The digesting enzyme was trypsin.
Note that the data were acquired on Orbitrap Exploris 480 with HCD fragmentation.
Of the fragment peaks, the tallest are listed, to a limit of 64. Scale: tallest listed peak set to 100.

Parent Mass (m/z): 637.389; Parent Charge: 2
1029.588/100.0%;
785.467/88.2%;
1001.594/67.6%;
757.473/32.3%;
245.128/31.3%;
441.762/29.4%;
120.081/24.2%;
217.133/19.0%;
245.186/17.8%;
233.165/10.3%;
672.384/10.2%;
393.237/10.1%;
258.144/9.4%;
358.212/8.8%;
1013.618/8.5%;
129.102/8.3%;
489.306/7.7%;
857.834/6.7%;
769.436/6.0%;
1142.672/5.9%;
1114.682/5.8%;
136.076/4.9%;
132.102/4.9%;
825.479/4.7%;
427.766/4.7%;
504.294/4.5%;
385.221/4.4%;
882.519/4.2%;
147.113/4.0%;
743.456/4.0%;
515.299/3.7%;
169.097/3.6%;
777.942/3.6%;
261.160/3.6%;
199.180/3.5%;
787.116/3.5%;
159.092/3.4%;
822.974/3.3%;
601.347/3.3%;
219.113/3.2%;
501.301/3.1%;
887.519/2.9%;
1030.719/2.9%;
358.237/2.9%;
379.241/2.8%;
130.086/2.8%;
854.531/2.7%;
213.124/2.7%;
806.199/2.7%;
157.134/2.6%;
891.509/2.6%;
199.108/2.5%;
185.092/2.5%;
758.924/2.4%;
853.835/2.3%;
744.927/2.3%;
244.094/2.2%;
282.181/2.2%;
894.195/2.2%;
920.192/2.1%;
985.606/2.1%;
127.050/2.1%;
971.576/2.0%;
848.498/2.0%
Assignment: FLSRPALPFIL, 99%
Mods: none | Intensity explained: 79% | Cleavages seen: 8 of 10 | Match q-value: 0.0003 | Neutral mass: 1272.763 Da | Specificity: one end was not made by the enzyme | Order not shown by the fragments: F1-L2, S3-R4
Peak identities: 132.102 -> y1, 245.186 -> y2, 489.306 -> y4, 1013.618 -> y9, 261.160 -> b2, 504.294 -> b4, 601.347 -> b5, 672.384 -> b6, 785.467 -> b7, 393.237 -> b7^2, 882.519 -> b8, 441.762 -> b8^2, 1029.588 -> b9, 515.299 -> b9^2, 1142.672 -> b10, 233.165 -> a2, 757.473 -> a7, 854.531 -> a8, 1001.594 -> a9, 1114.682 -> a10, 169.097 -> PA internal, 217.133 -> PF-CO internal, 245.128 -> PF internal, 282.181 -> PAL internal, 358.212 -> LPF internal, 120.081 -> immonium F